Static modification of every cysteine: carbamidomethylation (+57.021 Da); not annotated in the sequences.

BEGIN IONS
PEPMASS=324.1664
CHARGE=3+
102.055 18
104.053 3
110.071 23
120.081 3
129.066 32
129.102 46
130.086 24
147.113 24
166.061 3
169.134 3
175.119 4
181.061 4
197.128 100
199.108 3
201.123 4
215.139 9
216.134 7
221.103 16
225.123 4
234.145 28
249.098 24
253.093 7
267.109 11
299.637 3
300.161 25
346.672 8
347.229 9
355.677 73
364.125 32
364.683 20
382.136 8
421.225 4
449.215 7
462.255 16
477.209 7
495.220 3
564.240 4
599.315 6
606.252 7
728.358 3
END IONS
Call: EIEHN(deam)LSK
Reliability: secure
Molecular formula: C41H67N11O16
Theoretical neutral mass: 969.4767 Da
Mass error: +0.7 ppm
Protein: DNA repair protein RAD50 (RAD50, Q92878)
Peak assignments:
102.055: a1
110.071: immonium H
129.102: y1-H2O
130.086: y1-NH3
147.113: y1
201.123: internal LS
215.139: a2
216.134: y2-H2O
225.123: b2-H2O
234.145: y2
249.098: internal EH-H2O
253.093: internal HN(deam)
267.109: internal EH
300.161: y5²⁺
347.229: y3
355.677: y6-H2O²⁺
364.125: internal EHN(deam)-H2O
364.683: y6²⁺
382.136: internal EHN(deam)
421.225: y7²⁺
462.255: y4
495.220: internal IEHN(deam)
599.315: y5
606.252: b5-H2O
728.358: y6

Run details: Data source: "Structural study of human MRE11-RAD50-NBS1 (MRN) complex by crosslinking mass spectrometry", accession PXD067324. The analysed material came from Homo sapiens. MRN (Expi293F) with 80 bp dsDNA, ATP and ATM crosslinked with BS3, SDS-PAGE, in-gel trypsin digestion, C18 StageTips; EASY-nLC 1200 55 cm C18 column, Orbitrap Exploris 480 DDA top10, stepped HCD; xiSEARCH crosslink search. Conditions of this sample: material: purified recombinant MRN complex with ATM and DNA; strain: Expi293F (expression host); treatment: BS3 crosslinking with 80 bp dsDNA, ATP and ATM; extract: in-gel trypsin digest. Protease for the digest: trypsin. Recorded on Orbitrap Exploris 480. Note that fragments of known charge are reported as if singly charged.